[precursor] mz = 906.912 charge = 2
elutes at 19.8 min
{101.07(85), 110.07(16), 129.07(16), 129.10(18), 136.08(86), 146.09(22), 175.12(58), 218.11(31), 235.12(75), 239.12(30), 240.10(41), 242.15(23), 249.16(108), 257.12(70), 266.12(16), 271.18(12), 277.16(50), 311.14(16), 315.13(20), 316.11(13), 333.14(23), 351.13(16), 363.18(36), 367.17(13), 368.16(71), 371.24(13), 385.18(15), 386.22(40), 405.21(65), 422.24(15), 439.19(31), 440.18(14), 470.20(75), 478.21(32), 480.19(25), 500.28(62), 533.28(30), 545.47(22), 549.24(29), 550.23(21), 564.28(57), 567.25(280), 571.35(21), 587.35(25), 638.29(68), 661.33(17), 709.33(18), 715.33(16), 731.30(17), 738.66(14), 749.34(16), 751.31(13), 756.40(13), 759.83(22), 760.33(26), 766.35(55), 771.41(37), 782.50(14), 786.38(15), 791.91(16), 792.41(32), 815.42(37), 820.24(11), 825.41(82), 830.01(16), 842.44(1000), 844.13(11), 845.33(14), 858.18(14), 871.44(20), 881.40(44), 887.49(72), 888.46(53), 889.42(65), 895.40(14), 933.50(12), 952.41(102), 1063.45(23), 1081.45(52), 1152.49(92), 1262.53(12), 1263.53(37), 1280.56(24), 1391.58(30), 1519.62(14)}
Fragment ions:
101.07: Imm-Q
110.07: Imm-H
136.08: Imm-Y
249.16: a2
277.16: b2
315.13: y3-H2O
316.11: y3-NH3
333.14: y3
363.18: int(PHQ)
385.18: int(QQQ)
405.21: b3
439.19: y9-H2O^2+
470.20: y4
478.21: int(PHQD)
533.28: b4
549.24: y5-H2O
550.23: y5-NH3
567.25: y5
638.29: y6
661.33: b5
709.33: y7
759.83: y15-H2O^2+
760.33: y15-NH3^2+
766.35: y8
895.40: y9
952.41: y10
1063.45: y11-H2O
1081.45: y11
1152.49: y12
1262.53: y13-H2O
1263.53: y13-NH3
1280.56: y13
1391.58: y14-NH3
Best hit: YLQQQAEGEGAAPHQDA (99%)
PTMs: none; Share of listed intensity explained: 39%; Backbone bonds with an ion: 13 of 16; Observed mass: 1811.809 Da; Order not fixed by the main ion series: Y1-L2, Q15-A17

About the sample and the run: Protein cleavage by trypsin. Tandem mass spectra were obtained on Q Exactive.